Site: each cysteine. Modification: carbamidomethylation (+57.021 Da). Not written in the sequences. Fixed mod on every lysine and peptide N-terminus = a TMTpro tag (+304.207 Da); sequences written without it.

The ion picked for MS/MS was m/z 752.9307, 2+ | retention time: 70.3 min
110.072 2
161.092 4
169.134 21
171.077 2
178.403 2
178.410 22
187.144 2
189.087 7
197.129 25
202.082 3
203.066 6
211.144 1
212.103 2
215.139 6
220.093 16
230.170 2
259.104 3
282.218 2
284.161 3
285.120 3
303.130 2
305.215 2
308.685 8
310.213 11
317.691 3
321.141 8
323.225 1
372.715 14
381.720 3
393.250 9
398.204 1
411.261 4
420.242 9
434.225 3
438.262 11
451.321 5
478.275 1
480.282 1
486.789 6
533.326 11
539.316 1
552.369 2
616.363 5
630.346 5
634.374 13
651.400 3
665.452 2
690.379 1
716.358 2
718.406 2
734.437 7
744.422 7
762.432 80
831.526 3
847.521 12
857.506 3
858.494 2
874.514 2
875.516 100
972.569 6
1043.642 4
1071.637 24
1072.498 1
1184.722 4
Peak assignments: {"220.093": "y2", "321.141": "y3", "434.225": "y4", "630.346": "y6", "420.242": "b1", "533.326": "b2", "634.374": "b3", "762.432": "b4", "875.516": "b5", "972.569": "b6", "1071.637": "b7", "1184.722": "b8", "202.082": "y2-H2O", "203.066": "y2-NH3", "303.130": "y3-H2O", "616.363": "b3-H2O", "857.506": "b5-H2O", "858.494": "b5-NH3", "734.437": "a4", "847.521": "a5", "1043.642": "a7", "744.422": "precursor-NH3++", "161.092": "int TS-CO", "169.134": "int PV-CO", "171.077": "int TS-H2O", "187.144": "int LT-CO", "189.087": "int TS", "197.129": "int PV", "211.144": "int LP", "215.139": "int LT", "310.213": "int LPV", "411.261": "int PVIT", "305.215": "whole tag"}
Sequences that fit:
#1 DLTQLPVITSN [high, 99%]
Elemental formula: C60[13C]7H114N14[15N]2O22; Theoretical neutral mass: 1503.8469 Da; Matched intensity: 77%; Backbone bonds with an ion: 9 of 10; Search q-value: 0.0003; Organism: Homo sapiens; Residues whose order the peaks leave open: S10-N11

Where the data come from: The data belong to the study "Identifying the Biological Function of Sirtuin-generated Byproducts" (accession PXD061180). Organism(s): Homo sapiens. Conditions of this sample: strain: HCT116; material: cell lysate; extract: soluble fraction after 48-58 °C heat gradient; multiplexed treatments: water control, O-acetyl-ADP-ribose, ADP-ribose, nicotinamide, NAD, AMP (1 mM each). Protease for the digest: trypsin. MS/MS on Orbitrap Fusion Lumos, fragmentation by HCD.